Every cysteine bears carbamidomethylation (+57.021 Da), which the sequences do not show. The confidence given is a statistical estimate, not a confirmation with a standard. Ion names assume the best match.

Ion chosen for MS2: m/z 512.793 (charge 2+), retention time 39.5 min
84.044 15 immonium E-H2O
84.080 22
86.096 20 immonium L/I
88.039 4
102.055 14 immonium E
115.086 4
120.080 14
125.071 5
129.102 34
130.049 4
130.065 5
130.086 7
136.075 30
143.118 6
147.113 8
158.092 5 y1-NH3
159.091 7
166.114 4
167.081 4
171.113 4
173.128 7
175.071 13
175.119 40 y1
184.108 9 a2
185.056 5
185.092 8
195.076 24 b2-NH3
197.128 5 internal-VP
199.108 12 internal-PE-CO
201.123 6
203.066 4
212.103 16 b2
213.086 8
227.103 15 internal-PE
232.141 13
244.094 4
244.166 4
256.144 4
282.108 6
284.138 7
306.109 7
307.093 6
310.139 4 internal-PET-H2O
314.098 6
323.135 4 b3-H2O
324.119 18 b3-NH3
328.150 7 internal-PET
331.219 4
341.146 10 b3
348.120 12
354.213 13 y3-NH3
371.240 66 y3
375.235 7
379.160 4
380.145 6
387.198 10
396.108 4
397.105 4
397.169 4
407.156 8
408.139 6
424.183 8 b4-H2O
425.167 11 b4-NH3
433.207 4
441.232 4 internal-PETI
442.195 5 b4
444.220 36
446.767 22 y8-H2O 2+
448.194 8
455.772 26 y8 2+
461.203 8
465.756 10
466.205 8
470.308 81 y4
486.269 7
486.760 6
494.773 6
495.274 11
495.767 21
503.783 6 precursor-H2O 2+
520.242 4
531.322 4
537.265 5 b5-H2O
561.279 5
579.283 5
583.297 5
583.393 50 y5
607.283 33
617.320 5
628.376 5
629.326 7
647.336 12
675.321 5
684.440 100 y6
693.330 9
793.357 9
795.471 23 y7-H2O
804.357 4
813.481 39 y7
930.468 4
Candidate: NPETIVPVR
How sure: 99%
Modified residues: none; Monoisotopic mass: 1023.5713 Da; Intensity explained: 54%; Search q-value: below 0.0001; Measured neutral mass: 1023.571 Da; Residues the ladder does not order: P7-V8

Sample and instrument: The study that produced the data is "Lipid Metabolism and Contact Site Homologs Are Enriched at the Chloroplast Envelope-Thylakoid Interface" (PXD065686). organism=Lathyrus oleraceus. Recorded for this sample: material: chloroplast membrane fraction; extract: sucrose gradient membrane fraction, in-gel tryptic digest. Digestion was done with trypsin. Acquired on Orbitrap Eclipse.